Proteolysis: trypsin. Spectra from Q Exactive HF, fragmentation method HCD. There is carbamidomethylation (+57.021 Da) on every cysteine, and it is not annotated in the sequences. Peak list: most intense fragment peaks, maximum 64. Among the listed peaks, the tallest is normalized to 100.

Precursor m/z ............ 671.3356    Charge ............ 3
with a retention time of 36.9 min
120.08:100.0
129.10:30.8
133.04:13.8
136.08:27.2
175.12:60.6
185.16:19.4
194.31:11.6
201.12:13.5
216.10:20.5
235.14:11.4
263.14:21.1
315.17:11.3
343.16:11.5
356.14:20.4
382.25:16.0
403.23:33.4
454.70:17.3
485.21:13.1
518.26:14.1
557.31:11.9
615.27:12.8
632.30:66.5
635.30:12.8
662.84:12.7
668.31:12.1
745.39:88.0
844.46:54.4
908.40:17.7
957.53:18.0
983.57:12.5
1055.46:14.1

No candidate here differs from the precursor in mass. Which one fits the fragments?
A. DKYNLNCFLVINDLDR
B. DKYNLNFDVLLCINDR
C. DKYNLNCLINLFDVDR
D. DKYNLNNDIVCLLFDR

A, peptide DKYNLNCFLVINDLDR. Totals of matched b and y ions: 10 for A, 1 for B, 3 for C and 1 for D.

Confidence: 98%
Fragment ions: imm F (120.08) | imm C(cam) (133.04) | imm Y (136.08) | y1 (175.12) | internal-IND (343.16) | y3 (403.23) | b7 2+ (454.70) | y4 (518.26) | y5-NH3 (615.27) | y5 (632.30) | y6 (745.39) | y7 (844.46) | b7 (908.40) | y8 (957.53) | b8 (1055.46)